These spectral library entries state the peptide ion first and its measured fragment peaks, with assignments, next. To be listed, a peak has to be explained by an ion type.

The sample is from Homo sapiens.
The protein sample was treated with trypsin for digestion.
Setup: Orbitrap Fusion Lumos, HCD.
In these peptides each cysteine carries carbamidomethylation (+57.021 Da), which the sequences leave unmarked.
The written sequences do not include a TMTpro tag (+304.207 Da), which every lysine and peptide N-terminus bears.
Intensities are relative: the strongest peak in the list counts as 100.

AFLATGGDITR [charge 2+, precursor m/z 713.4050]
120.08 4 Imm-F
158.09 5 y1-NH3
175.12 46 y1
230.08 3 internal GGD
259.14 16 y2-NH3
276.17 11 y2
305.21 13 tag ion
331.12 8 internal TGGD
348.26 18 a1
371.24 2 y3-H2O
372.22 6 y3-NH3
376.25 48 b1
389.25 100 y3
486.27 3 y4-H2O
487.25 4 y4-NH3
495.33 5 a2
504.28 4 y4
523.32 36 b2
608.41 5 a3
618.32 13 y6
636.40 35 b3
701.36 4 y7-H2O
702.34 4 y7-NH3
704.40 9 precursor-H2O++
707.44 36 b4
719.37 15 y7
773.38 3 y8-NH3
790.40 28 y8
808.49 10 b5
865.51 5 b6
886.46 3 y9-NH3
903.49 26 y9
922.53 5 b7
1037.56 67 b8
1050.56 56 y10
1150.64 9 b9
Probability: 99%

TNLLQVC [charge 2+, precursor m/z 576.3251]
179.05 65 y1
200.14 5 internal NL-CO
228.13 3 internal NL
242.15 5 internal LQ
278.12 31 y2
305.21 2 tag ion
388.16 6 y3-H2O
389.15 1 y3-NH3
406.26 7 b1
492.31 1 a2
502.29 1 b2-H2O
520.31 46 b2
605.39 18 a3
615.38 1 b3-H2O
633.39 100 b3
718.48 7 a4
729.45 1 b4-NH3
746.47 51 b4
846.54 6 a5
857.50 2 b5-NH3
874.53 34 b5
973.60 2 b6
Probability: 99%

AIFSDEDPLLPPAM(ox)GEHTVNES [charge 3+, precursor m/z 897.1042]
110.07 7 Imm-H
120.08 6 Imm-F
217.08 8 y2-H2O
305.21 7 tag ion
360.10 5 internal DED
376.25 14 b1
447.14 6 internal SDED
489.34 30 b2
599.25 4 internal PPAM(ox)GE
636.40 23 b3
642.78 10 y12++
686.31 4 y6
723.44 11 b4
838.46 13 b5
967.51 13 b6
1064.52 15 b7-H2O
1082.53 100 b7
1090.45 3 y10
1123.50 4 y11-CH4SO
1179.59 4 b8
1187.50 7 y11
1220.55 37 y12-CH4SO
1264.68 4 a9
1265.68 6 a9 iso1
1266.54 4 y12-H2O
1284.55 36 y12
1292.67 13 b9
1293.67 16 b9 iso1
1405.75 6 b10
1406.76 7 b10 iso1
Probability: 99%